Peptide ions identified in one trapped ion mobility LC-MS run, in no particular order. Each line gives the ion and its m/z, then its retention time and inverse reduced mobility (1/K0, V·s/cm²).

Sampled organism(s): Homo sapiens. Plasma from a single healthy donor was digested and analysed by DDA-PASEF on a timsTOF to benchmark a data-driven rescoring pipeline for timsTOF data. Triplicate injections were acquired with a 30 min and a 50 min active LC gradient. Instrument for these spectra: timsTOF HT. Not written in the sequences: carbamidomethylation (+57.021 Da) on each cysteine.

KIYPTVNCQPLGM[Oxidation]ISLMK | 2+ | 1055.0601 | 27.6 min | 1.207
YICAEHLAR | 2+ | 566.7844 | 14.6 min | 0.904
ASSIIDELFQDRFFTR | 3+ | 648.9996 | 32.6 min | 0.834
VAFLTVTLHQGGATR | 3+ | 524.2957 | 25.3 min | 0.765
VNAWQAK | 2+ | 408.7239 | 12.8 min | 0.754
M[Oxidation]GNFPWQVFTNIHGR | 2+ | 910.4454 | 30.9 min | 1.110
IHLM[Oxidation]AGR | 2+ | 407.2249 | 11.1 min | 0.766
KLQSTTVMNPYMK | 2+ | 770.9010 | 19.2 min | 1.017
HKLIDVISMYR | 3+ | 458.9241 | 25.0 min | 0.785
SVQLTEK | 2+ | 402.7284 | 11.9 min | 0.738
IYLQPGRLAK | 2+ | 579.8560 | 19.0 min | 0.921
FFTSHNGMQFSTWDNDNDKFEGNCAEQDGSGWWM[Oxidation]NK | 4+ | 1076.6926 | 28.1 min | 0.958
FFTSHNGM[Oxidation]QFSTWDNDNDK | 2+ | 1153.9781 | 22.1 min | 1.208
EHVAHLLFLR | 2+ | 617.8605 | 23.7 min | 0.970
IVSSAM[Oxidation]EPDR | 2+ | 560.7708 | 10.8 min | 0.833
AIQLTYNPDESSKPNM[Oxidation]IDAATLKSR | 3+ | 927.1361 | 22.2 min | 1.062
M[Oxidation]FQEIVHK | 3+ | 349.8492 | 14.8 min | 0.661
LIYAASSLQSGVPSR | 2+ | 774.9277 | 23.2 min | 1.021
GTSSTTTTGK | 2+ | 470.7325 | 0.2 min | 0.761
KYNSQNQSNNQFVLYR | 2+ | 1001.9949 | 19.4 min | 1.133
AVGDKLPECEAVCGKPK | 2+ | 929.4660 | 15.3 min | 1.092
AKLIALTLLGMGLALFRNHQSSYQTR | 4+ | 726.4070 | 33.2 min | 0.948
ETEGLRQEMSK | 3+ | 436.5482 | 12.0 min | 0.758
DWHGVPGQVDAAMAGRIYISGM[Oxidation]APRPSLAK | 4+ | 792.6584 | 27.2 min | 1.031
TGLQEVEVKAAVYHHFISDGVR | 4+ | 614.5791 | 25.2 min | 0.907
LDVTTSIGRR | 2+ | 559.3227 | 17.1 min | 0.898
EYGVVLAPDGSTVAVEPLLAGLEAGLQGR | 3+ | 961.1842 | 33.7 min | 1.156
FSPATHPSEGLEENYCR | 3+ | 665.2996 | 17.9 min | 0.845
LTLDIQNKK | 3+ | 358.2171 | 17.4 min | 0.686
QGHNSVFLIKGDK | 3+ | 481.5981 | 16.3 min | 0.785
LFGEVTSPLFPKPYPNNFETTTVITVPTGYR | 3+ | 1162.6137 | 32.0 min | 1.103
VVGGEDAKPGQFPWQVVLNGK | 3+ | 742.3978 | 30.7 min | 0.896
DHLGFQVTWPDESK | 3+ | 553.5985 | 27.3 min | 0.774
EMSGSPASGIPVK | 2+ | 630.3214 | 18.8 min | 0.916
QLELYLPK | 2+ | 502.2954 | 27.0 min | 0.845
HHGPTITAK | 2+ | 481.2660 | 7.6 min | 0.815
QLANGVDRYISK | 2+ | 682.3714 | 18.2 min | 0.978
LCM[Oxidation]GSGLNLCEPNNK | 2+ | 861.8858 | 19.5 min | 1.034
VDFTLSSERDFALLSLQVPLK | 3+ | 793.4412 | 32.5 min | 0.960
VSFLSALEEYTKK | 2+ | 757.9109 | 31.1 min | 1.075
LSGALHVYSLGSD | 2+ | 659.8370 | 25.0 min | 0.955
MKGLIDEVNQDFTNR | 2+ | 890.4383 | 25.3 min | 1.093
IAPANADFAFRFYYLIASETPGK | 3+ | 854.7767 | 32.7 min | 0.982
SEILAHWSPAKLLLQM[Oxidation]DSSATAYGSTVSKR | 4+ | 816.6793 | 28.5 min | 1.060
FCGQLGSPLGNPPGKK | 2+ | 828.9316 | 20.1 min | 1.058
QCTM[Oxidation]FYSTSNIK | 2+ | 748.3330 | 18.5 min | 0.981
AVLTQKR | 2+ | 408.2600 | 8.0 min | 0.778
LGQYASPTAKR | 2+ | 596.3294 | 11.5 min | 0.920
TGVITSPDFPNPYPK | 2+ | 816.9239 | 26.3 min | 1.073
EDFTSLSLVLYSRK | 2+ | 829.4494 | 29.9 min | 1.148
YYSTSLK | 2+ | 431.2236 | 13.7 min | 0.788
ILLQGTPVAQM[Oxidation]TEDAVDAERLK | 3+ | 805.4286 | 26.6 min | 1.025
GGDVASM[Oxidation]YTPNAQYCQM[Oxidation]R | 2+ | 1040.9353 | 17.7 min | 1.125
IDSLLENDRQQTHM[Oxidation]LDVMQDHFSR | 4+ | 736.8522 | 23.6 min | 0.962
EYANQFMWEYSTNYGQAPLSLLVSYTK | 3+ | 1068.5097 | 33.3 min | 1.064
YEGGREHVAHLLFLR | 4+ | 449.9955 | 22.5 min | 0.809
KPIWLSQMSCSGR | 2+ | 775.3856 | 21.8 min | 1.004
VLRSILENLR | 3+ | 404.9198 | 24.7 min | 0.747
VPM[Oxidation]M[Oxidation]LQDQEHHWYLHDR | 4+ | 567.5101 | 18.1 min | 0.820
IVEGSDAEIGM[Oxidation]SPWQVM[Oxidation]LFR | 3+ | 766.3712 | 31.7 min | 0.931
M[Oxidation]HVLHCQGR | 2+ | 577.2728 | 7.2 min | 0.862
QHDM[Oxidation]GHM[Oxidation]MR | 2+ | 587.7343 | 2.8 min | 0.883
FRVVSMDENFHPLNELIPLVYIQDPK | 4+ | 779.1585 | 32.4 min | 1.006
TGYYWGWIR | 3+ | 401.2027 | 24.7 min | 0.719